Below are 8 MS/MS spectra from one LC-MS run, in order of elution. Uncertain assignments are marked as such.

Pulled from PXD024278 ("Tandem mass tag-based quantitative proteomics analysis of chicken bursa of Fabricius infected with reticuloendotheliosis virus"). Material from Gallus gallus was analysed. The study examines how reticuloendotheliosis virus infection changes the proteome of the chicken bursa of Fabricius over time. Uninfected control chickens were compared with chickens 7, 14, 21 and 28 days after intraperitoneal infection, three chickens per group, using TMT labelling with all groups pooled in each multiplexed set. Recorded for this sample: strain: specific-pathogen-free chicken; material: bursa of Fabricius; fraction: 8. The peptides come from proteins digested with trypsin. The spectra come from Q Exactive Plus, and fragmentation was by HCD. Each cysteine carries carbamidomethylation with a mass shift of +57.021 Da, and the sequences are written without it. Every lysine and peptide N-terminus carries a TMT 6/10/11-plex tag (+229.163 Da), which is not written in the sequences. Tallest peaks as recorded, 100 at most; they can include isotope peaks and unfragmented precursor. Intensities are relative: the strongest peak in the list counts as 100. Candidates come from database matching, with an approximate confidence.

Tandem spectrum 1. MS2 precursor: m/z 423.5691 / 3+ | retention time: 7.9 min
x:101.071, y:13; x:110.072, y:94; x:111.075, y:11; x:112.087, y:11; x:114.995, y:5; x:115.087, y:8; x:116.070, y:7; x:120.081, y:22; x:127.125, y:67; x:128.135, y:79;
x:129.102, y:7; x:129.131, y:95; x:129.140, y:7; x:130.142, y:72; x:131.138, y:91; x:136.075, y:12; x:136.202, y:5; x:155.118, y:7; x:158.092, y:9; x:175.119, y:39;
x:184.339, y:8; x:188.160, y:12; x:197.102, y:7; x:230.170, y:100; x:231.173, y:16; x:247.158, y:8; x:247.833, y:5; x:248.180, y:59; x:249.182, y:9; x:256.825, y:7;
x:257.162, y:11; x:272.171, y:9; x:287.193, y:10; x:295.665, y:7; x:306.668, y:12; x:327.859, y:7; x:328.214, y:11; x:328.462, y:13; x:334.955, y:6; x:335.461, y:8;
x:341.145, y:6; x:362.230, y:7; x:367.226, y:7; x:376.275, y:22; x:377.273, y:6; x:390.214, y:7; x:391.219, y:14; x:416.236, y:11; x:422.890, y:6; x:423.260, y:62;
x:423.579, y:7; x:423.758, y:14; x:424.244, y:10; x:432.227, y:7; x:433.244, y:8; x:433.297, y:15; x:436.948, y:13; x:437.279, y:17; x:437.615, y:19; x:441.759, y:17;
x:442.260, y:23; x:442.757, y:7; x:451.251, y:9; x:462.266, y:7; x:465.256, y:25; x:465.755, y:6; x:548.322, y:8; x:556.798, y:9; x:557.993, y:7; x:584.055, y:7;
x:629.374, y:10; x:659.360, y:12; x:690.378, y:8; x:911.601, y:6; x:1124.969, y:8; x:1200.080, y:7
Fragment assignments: none
Possible sequences: unknown

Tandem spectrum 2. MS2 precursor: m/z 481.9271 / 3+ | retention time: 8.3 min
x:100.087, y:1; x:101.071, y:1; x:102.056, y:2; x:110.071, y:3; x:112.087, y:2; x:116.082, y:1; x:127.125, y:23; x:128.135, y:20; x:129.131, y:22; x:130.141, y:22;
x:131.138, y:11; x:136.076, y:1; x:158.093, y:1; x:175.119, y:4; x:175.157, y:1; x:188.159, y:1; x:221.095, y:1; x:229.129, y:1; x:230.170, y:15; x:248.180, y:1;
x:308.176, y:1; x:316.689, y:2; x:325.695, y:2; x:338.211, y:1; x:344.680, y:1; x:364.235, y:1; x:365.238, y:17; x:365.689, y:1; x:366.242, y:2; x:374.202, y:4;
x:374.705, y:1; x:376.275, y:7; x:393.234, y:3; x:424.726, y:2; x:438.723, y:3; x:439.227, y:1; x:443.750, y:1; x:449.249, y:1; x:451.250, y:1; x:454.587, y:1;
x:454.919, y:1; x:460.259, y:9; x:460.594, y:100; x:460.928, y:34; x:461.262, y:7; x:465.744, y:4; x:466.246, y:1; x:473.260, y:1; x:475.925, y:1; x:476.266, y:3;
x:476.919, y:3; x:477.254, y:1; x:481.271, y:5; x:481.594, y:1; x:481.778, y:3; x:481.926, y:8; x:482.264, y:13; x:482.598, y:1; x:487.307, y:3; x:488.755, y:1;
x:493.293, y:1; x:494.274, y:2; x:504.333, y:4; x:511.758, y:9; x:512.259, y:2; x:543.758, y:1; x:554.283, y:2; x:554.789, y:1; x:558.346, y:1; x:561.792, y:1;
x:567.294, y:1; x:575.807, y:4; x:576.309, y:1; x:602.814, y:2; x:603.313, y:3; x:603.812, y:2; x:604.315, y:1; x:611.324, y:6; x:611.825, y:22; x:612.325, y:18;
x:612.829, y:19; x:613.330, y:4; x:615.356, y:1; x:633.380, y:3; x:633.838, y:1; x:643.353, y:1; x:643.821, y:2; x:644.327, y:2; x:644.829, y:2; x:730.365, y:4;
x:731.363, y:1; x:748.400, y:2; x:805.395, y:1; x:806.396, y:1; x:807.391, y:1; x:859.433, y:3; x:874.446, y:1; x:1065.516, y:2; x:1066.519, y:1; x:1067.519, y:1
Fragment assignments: 101.071 (imm(Q)) | 102.056 (imm(E)) | 112.087 (imm(R-NH3)) | 127.125 (reporter ion) | 128.135 (reporter ion) | 129.131 (reporter ion) | 130.141 (reporter ion) | 131.138 (reporter ion) | 136.076 (imm(Y)) | 230.170 (whole tag) | 365.238 (a1) | 366.242 (a1 M+1) | 376.275 (y1) | 393.234 (b1) | 443.750 (y5-H2O²⁺) | 460.594 (parent-CH4SO³⁺) | 460.928 (parent-CH4SO³⁺ M+1) | 461.262 (parent-CH4SO³⁺ M+2) | 475.925 (parent-H2O³⁺) | 481.926 (parent³⁺) | 482.264 (parent³⁺ M+1) | 482.598 (parent³⁺ M+2) | 487.307 (y2-NH3) | 504.333 (y2) | 633.380 (y3) | 748.400 (y4)
Possible sequences:
1. YM[Oxidation]RDEQK: good
Theoretical neutral mass: 1442.7593 Da
Bonds covered: 5 of 6
Order taken from the database: M2-R3

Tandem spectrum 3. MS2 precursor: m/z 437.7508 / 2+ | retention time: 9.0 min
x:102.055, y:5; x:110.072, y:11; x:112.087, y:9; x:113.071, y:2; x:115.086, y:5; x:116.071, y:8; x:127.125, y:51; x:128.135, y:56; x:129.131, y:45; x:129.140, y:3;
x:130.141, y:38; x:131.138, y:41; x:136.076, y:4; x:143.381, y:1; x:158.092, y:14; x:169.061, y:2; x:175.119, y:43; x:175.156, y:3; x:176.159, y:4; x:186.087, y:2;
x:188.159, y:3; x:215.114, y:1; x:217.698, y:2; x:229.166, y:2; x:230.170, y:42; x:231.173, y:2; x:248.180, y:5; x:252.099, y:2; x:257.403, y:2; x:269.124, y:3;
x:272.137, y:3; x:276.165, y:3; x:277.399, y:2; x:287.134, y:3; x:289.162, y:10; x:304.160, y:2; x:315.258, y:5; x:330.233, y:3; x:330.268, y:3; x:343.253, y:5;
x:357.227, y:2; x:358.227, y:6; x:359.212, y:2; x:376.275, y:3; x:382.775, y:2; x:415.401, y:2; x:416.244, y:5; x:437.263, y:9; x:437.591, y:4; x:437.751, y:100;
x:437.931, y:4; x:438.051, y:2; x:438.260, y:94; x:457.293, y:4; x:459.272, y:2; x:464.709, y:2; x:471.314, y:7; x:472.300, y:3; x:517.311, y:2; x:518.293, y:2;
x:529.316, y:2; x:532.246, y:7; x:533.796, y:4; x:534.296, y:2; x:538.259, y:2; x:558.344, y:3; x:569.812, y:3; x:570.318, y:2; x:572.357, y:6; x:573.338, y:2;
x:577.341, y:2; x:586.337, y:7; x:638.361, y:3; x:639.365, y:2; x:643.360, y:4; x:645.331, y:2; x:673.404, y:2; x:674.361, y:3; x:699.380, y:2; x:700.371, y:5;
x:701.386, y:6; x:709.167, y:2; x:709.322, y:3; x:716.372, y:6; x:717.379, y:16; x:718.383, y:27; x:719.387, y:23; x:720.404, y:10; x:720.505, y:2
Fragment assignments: none
Possible sequences: none found

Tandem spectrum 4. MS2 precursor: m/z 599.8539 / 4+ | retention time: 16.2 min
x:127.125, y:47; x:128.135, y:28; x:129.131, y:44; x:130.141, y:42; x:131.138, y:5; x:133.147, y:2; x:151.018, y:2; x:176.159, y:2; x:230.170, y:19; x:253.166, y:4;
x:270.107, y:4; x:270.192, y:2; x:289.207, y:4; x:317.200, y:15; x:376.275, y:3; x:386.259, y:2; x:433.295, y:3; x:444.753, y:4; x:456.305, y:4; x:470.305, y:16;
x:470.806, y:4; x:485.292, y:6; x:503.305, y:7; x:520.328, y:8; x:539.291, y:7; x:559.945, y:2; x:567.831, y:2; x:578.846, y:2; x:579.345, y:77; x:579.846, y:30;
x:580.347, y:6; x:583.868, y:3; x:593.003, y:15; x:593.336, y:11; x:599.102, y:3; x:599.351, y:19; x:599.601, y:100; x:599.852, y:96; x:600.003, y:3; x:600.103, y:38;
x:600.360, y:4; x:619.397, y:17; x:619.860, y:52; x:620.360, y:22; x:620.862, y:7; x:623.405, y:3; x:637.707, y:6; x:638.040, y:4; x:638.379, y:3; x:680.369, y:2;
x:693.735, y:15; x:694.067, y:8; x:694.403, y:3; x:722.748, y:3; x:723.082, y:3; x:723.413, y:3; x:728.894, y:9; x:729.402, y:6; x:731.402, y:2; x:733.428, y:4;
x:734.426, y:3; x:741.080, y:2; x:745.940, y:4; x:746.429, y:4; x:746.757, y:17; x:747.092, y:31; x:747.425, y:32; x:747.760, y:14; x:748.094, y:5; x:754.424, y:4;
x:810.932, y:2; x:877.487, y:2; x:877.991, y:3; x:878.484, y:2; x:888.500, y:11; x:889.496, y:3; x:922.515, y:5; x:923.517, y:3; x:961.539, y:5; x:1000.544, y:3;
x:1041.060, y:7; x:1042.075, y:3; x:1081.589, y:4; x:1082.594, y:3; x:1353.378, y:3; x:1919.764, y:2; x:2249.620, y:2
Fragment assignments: none
Possible sequences: not identified

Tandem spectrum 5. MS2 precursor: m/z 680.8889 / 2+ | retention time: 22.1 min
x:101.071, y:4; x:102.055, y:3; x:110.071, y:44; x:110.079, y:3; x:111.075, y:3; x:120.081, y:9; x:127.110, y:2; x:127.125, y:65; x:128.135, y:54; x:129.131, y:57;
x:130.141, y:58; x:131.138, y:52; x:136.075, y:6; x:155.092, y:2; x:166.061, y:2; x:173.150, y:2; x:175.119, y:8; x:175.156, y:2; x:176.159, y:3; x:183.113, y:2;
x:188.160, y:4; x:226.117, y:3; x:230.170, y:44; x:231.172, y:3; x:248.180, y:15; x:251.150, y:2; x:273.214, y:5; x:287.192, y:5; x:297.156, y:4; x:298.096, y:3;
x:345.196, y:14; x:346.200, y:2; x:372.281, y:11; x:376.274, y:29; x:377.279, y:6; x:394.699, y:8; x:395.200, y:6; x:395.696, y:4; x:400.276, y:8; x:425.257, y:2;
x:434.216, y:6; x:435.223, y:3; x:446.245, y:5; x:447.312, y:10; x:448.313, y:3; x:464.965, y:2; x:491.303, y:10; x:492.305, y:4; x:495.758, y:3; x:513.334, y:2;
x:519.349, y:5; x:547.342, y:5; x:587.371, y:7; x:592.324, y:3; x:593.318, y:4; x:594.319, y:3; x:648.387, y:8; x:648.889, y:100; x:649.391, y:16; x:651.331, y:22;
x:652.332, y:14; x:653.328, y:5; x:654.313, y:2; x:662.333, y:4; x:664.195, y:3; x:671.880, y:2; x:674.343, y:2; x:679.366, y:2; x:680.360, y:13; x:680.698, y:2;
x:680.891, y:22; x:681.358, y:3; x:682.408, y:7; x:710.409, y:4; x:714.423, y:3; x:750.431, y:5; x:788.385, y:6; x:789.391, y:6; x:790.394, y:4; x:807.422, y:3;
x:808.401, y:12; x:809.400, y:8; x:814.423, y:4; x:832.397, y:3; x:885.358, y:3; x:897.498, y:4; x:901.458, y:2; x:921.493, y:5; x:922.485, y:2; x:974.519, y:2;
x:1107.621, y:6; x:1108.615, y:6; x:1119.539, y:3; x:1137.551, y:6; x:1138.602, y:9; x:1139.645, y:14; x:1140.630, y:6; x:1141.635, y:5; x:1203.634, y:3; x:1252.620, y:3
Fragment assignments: 120.081 (imm(F)) | 127.125 (reporter ion) | 128.135 (reporter ion) | 129.131 (reporter ion) | 130.141 (reporter ion) | 131.138 (reporter ion) | 136.075 (imm(Y)) | 230.170 (whole tag) | 231.172 (whole tag M+1) | 287.192 (b1) | 372.281 (a2) | 376.274 (y1) | 377.279 (y1 M+1) | 400.276 (b2) | 447.312 (y2) | 448.313 (y2 M+1) | 519.349 (a3) | 547.342 (b3) | 587.371 (y4-CH4SO) | 648.889 (parent-CH4SO²⁺) | 649.391 (parent-CH4SO²⁺ M+1) | 671.880 (parent-H2O²⁺) | 680.891 (parent²⁺) | 682.408 (a4) | 710.409 (b4) | 750.431 (y5-CH4SO) | 814.423 (y5) | 897.498 (y6-CH4SO)
Possible sequences:
1. GIFYGM[Oxidation]AK: fair

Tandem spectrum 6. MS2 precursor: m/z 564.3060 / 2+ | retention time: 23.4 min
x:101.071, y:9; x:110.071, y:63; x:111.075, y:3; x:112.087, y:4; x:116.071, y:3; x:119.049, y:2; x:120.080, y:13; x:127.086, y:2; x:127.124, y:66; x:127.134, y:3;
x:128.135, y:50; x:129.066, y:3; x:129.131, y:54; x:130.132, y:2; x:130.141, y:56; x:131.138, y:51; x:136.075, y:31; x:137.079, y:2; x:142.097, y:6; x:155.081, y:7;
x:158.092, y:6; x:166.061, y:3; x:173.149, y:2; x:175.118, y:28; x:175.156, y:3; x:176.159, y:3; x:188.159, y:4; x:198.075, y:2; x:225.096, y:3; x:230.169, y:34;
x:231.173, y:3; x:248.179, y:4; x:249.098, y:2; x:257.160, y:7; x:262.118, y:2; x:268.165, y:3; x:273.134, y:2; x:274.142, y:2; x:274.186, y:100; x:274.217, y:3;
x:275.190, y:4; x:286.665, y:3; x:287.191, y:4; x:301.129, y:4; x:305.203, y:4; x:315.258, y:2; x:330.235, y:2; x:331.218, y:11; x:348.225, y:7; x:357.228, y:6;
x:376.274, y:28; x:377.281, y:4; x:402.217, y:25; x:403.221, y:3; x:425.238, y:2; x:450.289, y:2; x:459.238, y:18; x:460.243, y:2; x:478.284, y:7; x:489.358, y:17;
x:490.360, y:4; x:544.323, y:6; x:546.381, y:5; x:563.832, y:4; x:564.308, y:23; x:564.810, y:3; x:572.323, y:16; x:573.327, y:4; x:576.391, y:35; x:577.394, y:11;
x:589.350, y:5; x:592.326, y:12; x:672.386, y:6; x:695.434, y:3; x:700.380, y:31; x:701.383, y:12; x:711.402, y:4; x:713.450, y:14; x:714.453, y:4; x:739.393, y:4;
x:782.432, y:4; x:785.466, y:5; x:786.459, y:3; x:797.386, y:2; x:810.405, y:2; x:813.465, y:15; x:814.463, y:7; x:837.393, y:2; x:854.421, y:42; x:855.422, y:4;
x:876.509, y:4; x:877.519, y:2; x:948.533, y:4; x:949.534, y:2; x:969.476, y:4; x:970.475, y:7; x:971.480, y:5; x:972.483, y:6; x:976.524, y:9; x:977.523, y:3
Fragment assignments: 112.087 (imm(R-NH3)) | 120.080 (imm(F)) | 127.124 (reporter ion) | 127.134 (reporter ion) | 128.135 (reporter ion) | 129.131 (reporter ion) | 130.132 (reporter ion) | 130.141 (reporter ion) | 131.138 (reporter ion) | 158.092 (y1-NH3) | 175.118 (y1) | 230.169 (whole tag) | 231.173 (whole tag M+1) | 257.160 (y2-NH3) | 274.186 (y2) | 275.190 (y2 M+1) | 331.218 (b1) | 450.289 (a2) | 478.284 (b2) | 592.326 (b3) | 711.402 (a4) | 739.393 (b4) | 797.386 (y6) | 837.393 (b5-NH3) | 854.421 (b5) | 855.422 (b5 M+1)
Possible sequences:
1. TFNFDVR: fair

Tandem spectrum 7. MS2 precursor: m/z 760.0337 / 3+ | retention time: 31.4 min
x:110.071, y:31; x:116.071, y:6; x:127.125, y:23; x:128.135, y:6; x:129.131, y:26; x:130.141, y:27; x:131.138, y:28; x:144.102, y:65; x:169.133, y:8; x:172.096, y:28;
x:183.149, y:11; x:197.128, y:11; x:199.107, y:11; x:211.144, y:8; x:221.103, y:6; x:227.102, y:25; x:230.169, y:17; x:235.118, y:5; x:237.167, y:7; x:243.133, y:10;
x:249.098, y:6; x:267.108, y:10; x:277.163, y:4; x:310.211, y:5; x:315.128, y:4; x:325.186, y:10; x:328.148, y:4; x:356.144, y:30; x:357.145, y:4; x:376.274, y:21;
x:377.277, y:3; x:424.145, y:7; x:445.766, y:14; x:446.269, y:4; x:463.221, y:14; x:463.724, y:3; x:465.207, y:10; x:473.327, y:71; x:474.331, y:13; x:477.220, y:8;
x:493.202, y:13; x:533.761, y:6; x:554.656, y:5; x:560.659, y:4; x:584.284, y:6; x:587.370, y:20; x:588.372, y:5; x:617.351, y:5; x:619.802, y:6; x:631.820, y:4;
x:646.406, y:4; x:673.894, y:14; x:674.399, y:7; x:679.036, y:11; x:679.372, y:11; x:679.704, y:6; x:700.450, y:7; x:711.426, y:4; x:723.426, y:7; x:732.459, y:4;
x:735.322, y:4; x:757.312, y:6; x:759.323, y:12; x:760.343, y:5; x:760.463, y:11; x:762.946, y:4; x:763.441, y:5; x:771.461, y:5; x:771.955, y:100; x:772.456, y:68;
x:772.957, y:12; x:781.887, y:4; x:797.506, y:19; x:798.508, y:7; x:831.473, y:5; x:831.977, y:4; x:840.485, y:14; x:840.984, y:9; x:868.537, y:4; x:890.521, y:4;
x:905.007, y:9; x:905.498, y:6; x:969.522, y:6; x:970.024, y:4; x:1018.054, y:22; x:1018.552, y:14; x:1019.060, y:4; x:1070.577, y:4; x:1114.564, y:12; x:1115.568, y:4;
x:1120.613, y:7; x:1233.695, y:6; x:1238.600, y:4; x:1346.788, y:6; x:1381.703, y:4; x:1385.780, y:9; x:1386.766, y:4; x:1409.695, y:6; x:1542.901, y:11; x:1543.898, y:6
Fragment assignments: none
Possible sequences: unknown

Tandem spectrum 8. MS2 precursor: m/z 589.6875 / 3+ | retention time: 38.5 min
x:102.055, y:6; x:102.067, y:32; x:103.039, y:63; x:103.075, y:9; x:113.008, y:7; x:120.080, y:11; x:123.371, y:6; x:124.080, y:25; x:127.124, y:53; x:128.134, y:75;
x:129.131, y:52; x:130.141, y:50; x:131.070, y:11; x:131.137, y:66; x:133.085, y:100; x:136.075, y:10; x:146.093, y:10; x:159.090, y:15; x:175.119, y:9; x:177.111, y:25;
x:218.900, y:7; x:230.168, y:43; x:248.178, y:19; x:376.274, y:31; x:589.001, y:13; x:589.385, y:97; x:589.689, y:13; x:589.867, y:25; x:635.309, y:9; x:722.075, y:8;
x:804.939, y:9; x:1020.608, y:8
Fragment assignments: none
Possible sequences: unidentified